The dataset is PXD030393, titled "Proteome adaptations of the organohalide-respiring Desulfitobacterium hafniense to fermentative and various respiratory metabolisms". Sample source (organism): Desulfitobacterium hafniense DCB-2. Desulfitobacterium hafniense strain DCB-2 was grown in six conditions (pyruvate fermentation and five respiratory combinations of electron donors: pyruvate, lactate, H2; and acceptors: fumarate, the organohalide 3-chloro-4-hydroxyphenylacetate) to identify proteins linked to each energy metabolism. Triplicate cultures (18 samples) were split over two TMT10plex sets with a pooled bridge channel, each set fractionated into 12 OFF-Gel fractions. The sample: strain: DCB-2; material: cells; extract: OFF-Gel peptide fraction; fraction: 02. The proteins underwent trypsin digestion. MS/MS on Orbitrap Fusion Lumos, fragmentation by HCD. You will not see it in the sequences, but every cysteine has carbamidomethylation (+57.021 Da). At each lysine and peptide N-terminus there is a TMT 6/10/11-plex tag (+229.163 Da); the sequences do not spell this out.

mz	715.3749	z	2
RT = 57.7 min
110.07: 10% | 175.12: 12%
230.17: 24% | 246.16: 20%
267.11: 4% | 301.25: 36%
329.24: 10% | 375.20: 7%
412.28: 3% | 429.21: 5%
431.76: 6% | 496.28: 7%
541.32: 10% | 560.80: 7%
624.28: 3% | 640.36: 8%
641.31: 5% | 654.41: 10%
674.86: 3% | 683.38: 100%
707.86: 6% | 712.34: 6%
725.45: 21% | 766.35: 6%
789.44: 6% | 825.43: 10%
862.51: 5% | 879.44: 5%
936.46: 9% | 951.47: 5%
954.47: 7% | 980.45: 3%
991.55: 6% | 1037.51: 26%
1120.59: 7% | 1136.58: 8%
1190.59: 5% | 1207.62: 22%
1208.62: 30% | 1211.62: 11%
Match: VM[Oxidation]ELAHEEAR
How sure: 0.99
Other possibilities: n/a
PTMs: oxidation on M2
Calculated monoisotopic mass: 1428.7234 Da
Intensity explained: 72%
Bond coverage: 8 of 9
From protein: ATPase AAA-2 domain protein (Dhaf_0389, B8G1T3)
Position in protein: 86-95
Precursor neutral mass: 1428.735 Da
Stretches of unproven order: H6-E7
Peaks accounted for:
110.07: 10% Imm-H | 175.12: 12% y1
230.17: 24% cleaved tag | 246.16: 20% y2
267.11: 4% none | 301.25: 36% a1
329.24: 10% b1 | 375.20: 7% y3
412.28: 3% b2-CH4SO | 429.21: 5% none
431.76: 6% none | 496.28: 7% none
541.32: 10% b3-CH4SO | 560.80: 7% none
624.28: 3% y5-NH3 | 640.36: 8% none
641.31: 5% y5 | 654.41: 10% b4-CH4SO
674.86: 3% none | 683.38: 100% precursor-CH4SO++
707.86: 6% none | 712.34: 6% y6
725.45: 21% b5-CH4SO | 766.35: 6% none
789.44: 6% b5 | 825.43: 10% y7
862.51: 5% b6-CH4SO | 879.44: 5% none
936.46: 9% y8-H2O | 951.47: 5% none
954.47: 7% y8 | 980.45: 3% none
991.55: 6% b7-CH4SO | 1037.51: 26% y9-CH4SO
1120.59: 7% b8-CH4SO | 1136.58: 8% none
1190.59: 5% none | 1207.62: 22% none
1208.62: 30% none | 1211.62: 11% none